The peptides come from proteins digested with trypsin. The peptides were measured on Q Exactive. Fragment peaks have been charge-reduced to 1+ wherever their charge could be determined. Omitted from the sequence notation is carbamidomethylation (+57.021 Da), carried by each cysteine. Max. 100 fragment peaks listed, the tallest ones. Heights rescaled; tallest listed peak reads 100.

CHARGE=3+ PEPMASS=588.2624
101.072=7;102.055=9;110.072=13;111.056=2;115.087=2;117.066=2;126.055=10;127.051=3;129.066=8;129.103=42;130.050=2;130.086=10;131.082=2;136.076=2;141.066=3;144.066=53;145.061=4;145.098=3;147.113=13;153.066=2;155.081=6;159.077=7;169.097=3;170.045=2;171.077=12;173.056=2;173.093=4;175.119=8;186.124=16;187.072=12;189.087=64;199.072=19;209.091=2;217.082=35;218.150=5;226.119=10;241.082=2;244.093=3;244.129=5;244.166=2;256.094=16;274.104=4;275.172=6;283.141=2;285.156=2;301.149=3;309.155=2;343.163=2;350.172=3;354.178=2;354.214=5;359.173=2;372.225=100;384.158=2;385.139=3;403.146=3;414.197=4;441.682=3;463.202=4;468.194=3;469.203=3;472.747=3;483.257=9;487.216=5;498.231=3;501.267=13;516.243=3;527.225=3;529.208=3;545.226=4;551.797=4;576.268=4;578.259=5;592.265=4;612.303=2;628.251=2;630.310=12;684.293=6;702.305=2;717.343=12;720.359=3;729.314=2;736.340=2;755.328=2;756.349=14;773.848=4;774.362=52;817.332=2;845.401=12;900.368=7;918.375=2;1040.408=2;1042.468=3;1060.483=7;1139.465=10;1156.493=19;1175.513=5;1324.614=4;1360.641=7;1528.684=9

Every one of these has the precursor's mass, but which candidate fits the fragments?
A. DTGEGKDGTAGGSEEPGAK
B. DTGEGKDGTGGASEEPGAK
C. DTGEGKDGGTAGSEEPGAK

C fits best. Matched b and y fragment ions: 16 for A, 17 for B and 19 for C.

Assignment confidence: very strong
Peak labels:
| m/z | ion |
|---|---|
| 101.072 | internal AG-CO |
| 102.055 | imm E |
| 117.066 | internal GS-CO |
| 127.051 | internal GS-H2O |
| 129.066 | internal AG |
| 129.103 | y(1)-H2O |
| 130.086 | y(1)-NH3 |
| 131.082 | internal TG-CO |
| 141.066 | internal TG-H2O |
| 145.061 | internal GS |
| 145.098 | internal TA-CO |
| 147.113 | y(1) |
| 155.081 | internal PG |
| 159.077 | internal TG |
| 173.056 | internal DG |
| 173.093 | internal TA |
| 186.124 | internal GK |
| 187.072 | internal GE |
| 189.087 | a(2) |
| 199.072 | b(2)-H2O |
| 217.082 | b(2) |
| 218.150 | y(2) |
| 226.119 | internal PGA |
| 244.093 | internal GEG |
| 244.129 | internal KD |
| 256.094 | b(3)-H2O |
| 274.104 | b(3) |
| 275.172 | y(3) |
| 301.149 | internal GKD |
| 350.172 | y(7)-H2O^2+ |
| 354.214 | y(4)-H2O |
| 359.173 | y(7)^2+ |
| 372.225 | y(4) |
| 385.139 | b(4)-H2O |
| 403.146 | b(4) |
| 414.197 | y(9)-H2O^2+ |
| 483.257 | y(5)-H2O |
| 501.267 | y(5) |
| 612.303 | y(6)-H2O |
| 630.310 | y(6) |
| 717.343 | y(7) |
| 736.340 | y(16)-H2O^2+ |
| 756.349 | y(8)-H2O |
| 773.848 | y(17)^2+ |
| 774.362 | y(8) |
| 817.332 | b(9) |
| 845.401 | y(9) |
| 900.368 | b(10)-H2O |
| 918.375 | b(10) |
| 1060.483 | y(12) |
| 1175.513 | y(13) |
| 1360.641 | y(15) |
| 1528.684 | y(17)-H2O |